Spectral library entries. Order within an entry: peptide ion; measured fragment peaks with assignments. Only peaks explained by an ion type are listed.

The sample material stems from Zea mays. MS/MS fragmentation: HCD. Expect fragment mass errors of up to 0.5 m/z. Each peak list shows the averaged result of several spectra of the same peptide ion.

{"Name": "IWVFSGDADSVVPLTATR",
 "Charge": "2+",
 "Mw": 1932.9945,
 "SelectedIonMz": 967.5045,
 "mz_values": [1635.97,1634.97,1536.86,1535.88,1389.79,1388.80,1302.73,1301.72,1248.70,1244.77,1130.79,1129.70,1078.59,1059.70,1058.66,944.55,943.61,856.62,758.51,757.57,659.46,658.50,448.41,399.32,300.23,272.22,159.10],
 "intensity_values": [110,191,265,473,186,534,200,413,295,156,132,357,127,102,303,157,421,173,119,331,345,1000,110,288,862,269,118],
 "assignment": ["y16 M+1","y16","y15 M+1","y15","y14 M+1","y14","y13 M+1","y13","a12","y12","y11 M+1","y11","b10","y10 M+1","y10","y9 M+1","y9","y8","y7 M+1","y7","y6 M+1","y6","y4","b3","b2","a2","immonium W"]}
ID confidence: 99%

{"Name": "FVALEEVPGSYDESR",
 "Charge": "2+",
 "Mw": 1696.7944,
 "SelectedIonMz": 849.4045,
 "mz_values": [1452.85,1451.74,1380.79,1268.67,1267.53,1139.60,1138.58,1120.57,1010.50,1009.57,991.51,911.44,910.47,892.39,813.47,788.55,756.40,689.51,661.48,560.45,542.41,506.32,403.26,391.30,318.21,262.16,247.23,219.21,175.17],
 "intensity_values": [44,54,71,75,122,67,116,30,59,142,26,265,1000,38,46,28,38,61,33,50,51,29,36,81,155,70,157,93,69],
 "assignment": ["y13 M+1","y13","y12","y11 M+1","y11","y10 M+1","y10","y10-H2O","y9 M+1","y9","y9-H2O","y8 M+1","y8","y8-H2O","y7","b7","y6","b6","a6","b5","b5-H2O","y4","a4","y3","b3","y2","b2","a2","y1"]}
ID confidence: 99%